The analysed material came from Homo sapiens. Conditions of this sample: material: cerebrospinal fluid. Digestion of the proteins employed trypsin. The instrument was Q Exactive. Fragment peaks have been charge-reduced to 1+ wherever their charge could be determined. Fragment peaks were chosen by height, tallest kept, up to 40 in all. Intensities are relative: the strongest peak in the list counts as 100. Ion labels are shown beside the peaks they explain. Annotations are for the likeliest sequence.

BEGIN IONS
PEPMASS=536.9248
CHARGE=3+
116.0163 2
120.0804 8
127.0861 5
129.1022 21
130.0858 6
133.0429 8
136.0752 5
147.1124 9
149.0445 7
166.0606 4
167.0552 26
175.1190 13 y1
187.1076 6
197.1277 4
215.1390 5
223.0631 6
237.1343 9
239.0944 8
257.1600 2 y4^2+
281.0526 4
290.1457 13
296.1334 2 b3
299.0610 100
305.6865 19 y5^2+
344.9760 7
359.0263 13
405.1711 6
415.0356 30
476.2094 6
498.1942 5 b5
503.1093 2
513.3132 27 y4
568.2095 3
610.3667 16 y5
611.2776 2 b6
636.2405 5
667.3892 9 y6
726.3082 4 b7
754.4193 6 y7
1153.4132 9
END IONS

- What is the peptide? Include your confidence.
  1) TGHSDIDESGPPLQR (confidence 99%)

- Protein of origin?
  Transmembrane protein 132D (TMEM132D, Q14C87), residues 252 to 266.

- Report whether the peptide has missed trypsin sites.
  Zero.